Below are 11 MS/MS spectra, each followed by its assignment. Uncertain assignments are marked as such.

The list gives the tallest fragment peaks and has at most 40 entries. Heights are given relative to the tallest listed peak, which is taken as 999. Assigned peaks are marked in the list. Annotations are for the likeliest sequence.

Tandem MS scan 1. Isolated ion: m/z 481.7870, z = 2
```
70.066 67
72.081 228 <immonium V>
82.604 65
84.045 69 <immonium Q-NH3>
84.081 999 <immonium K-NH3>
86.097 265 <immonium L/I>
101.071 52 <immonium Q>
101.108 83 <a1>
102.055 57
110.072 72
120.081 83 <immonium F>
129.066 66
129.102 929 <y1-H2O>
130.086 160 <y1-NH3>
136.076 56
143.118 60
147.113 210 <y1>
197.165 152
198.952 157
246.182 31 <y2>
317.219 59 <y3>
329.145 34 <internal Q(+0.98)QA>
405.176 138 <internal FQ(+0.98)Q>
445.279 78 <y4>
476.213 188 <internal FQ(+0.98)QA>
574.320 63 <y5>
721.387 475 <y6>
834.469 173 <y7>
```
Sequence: KIFQ(+0.98)QAVK
Est. probability: 90%
Next best: KIFQQ(+0.98)AVK 5%
The site of the modification is ambiguous.
Measured neutral mass: 961.559 Da

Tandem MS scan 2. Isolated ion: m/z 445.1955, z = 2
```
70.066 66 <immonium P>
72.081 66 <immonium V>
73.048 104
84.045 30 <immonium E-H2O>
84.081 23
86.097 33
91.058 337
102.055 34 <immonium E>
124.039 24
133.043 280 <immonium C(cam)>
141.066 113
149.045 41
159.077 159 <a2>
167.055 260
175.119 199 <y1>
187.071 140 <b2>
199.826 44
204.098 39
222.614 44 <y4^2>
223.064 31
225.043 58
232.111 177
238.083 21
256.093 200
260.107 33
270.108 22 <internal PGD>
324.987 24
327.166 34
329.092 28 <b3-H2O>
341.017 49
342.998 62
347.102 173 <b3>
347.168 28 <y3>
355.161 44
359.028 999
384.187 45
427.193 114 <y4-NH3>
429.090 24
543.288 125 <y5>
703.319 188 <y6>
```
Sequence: GEC(+57.02)VPGDR
Est. probability: 99%
Next best: none
Measured neutral mass: 888.376 Da

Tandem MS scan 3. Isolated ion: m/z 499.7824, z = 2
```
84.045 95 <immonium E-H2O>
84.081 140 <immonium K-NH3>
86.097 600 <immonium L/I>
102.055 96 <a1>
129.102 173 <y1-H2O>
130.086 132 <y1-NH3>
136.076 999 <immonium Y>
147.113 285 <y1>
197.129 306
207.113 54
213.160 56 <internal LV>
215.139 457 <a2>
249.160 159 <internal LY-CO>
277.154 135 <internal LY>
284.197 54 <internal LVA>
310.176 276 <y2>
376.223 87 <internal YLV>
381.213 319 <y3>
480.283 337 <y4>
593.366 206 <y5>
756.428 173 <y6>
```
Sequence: ELYLVAYK
Est. probability: 99%
Next best: none
Measured neutral mass: 997.550 Da

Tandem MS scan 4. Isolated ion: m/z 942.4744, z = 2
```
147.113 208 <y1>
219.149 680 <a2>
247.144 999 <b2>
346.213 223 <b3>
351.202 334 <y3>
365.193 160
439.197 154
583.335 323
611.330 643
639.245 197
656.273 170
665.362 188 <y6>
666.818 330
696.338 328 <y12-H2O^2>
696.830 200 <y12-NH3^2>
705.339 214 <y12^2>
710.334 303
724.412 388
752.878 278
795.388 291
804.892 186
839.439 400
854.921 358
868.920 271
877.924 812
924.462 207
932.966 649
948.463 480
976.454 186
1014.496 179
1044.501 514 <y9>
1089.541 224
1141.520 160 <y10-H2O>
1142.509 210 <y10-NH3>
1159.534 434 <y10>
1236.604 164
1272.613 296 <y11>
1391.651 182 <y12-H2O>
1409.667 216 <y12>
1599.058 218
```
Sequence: VFVEHIDVLENSLGFK with a potassium ion in place of a proton (+37.956 Da) (unlocalised)
Est. probability: 90%
Next best: none
Measured neutral mass: 1882.934 Da

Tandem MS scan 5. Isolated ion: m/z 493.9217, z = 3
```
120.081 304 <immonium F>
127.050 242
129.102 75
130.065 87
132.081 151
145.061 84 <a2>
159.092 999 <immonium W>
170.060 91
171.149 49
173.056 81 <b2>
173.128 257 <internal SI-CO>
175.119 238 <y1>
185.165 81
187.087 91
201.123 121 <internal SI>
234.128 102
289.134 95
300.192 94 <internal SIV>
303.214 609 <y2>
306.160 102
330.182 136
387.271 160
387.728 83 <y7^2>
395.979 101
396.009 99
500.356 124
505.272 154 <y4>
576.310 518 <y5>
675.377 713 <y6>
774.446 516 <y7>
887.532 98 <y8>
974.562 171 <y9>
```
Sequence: GDWFSIVVASDKR
Est. probability: 90%
Next best: none
Measured neutral mass: 1478.743 Da

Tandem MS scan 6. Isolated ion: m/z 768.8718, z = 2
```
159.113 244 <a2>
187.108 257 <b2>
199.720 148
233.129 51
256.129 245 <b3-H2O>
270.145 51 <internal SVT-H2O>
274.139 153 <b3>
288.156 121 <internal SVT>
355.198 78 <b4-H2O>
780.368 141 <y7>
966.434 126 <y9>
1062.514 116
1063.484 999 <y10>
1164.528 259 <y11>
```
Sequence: SVSVTPGESASISC(+57.02)R
Est. probability: 90%
Next best: none
Measured neutral mass: 1535.729 Da

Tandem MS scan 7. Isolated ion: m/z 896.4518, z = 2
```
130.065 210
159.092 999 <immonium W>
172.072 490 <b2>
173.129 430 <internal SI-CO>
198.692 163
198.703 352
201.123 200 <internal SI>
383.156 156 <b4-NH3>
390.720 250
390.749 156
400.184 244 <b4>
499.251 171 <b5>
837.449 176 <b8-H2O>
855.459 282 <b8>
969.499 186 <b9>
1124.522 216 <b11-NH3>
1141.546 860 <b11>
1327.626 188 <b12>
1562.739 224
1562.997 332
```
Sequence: GNLDVDKLNGDWFSIV
Est. probability: 90%
Next best: none
Measured neutral mass: 1790.889 Da

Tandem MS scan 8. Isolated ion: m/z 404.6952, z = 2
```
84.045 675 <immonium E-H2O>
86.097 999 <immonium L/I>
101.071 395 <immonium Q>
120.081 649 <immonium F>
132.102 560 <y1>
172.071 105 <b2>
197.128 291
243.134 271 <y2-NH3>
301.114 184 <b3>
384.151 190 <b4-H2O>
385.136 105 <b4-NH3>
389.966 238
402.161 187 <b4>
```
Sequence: NGETFQL
Est. probability: 98%
Next best: none
Measured neutral mass: 807.376 Da

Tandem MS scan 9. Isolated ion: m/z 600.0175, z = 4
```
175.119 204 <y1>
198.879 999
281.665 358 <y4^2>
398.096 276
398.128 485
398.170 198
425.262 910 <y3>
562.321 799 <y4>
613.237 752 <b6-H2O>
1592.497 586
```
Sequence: EGSHGYIHSC(+57.02)DYN(+0.98)GGSIHHIR
Est. probability: 60%
Next best: none
Measured neutral mass: 2396.041 Da

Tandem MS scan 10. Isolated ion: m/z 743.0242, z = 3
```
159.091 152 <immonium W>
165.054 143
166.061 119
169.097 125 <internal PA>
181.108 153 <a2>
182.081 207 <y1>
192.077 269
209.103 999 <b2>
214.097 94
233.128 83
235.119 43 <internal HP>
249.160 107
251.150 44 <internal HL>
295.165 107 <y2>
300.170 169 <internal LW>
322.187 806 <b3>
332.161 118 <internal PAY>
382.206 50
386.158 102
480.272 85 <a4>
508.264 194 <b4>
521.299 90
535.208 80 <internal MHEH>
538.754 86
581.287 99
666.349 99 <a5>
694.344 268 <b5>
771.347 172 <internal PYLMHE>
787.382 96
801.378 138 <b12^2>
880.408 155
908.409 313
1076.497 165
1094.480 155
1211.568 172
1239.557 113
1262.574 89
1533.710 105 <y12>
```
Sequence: AHLWWPYLMHEHPAYLY
Est. probability: 90%
Next best: none
Measured neutral mass: 2226.051 Da

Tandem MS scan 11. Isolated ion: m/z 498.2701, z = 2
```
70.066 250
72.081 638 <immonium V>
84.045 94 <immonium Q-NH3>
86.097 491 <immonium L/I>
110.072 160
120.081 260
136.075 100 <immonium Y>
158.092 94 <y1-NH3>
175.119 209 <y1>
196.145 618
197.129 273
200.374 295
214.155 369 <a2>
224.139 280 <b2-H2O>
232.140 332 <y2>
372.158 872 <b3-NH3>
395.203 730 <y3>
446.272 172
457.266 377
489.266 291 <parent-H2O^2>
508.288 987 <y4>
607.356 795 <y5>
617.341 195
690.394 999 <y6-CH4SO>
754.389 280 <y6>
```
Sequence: QLM(+15.99)VLYGR
Est. probability: 99%
Next best: none
Measured neutral mass: 994.526 Da

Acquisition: The sample is from Rattus norvegicus. The enzyme used for digestion was trypsin.